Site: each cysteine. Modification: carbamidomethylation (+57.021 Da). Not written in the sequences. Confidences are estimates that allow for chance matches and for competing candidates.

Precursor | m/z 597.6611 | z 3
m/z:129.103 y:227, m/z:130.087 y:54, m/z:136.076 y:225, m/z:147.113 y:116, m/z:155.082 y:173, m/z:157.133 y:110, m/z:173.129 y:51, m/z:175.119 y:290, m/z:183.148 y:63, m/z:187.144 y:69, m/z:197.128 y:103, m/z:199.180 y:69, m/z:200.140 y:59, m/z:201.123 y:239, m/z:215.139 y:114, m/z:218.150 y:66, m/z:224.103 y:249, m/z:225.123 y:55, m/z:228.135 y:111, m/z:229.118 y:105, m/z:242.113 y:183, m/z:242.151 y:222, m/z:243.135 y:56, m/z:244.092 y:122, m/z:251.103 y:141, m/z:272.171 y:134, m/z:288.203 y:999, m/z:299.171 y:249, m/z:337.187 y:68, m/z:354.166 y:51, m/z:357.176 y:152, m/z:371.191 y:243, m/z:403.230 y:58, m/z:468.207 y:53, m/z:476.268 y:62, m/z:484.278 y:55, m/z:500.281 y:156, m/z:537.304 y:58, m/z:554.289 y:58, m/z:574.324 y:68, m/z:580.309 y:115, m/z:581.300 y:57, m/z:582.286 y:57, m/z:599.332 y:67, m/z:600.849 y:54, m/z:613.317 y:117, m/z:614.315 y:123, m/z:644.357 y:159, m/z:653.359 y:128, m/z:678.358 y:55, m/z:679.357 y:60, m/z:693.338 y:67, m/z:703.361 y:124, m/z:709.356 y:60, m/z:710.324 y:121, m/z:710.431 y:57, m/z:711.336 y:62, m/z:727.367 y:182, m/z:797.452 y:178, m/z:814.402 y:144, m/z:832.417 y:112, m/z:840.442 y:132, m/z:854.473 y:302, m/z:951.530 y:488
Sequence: IQELENLPGSLPPDLR
Estimated confidence: very strong, 99%
Modifications: none | Monoisotopic mass: 1789.9574 Da | Error: +2.3 ppm | Explained intensity: 65% | Bond coverage: 14 of 15 | Protein: SWI/SNF-related matrix-associated actin-dependent regulator of chromatin subfamily A member 2 (SMARCA2, P51531) | Location: 358-373 | Order not shown by the fragments: I1-Q2
Interpreted peaks: int. PG 155.082; int. SL-CO 173.129; y1 175.119; int. NL-CO 200.140; int. SL 201.123; int. EL-CO 215.139; int. PGS-H2O 224.103; b2-NH3 225.123; int. NL 228.135; int. DL 229.118; int. PGS 242.113; b2 242.151; int. EL 243.135; int. EN 244.092; y2 288.203; y5^2 299.171; b3-NH3 354.166; int. LEN 357.176; b3 371.191; y3 403.230; y9^2 476.268; b4 484.278; y4 500.281; y5-NH3 580.309; b5 613.317; b6-H2O 709.356; y6 710.431; b6 727.367; y7 797.452; b7 840.442; y8 854.473; y9 951.530

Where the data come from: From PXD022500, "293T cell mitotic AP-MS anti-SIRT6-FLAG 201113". Derived from Homo sapiens. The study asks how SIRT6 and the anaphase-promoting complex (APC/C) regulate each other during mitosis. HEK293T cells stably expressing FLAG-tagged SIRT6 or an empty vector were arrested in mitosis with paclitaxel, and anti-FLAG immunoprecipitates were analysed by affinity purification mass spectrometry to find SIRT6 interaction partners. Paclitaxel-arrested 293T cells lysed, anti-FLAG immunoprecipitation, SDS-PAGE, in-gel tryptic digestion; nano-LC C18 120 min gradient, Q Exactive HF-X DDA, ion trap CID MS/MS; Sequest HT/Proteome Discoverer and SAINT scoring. The sample: strain: HEK293T; material: cells; treatment: paclitaxel (mitotic arrest); time: mitosis; medium: DMEM with 10% fetal bovine serum; extract: anti-FLAG immunoprecipitation, in-gel digest. Proteolytic enzyme: trypsin. The fragmentation method was HCD.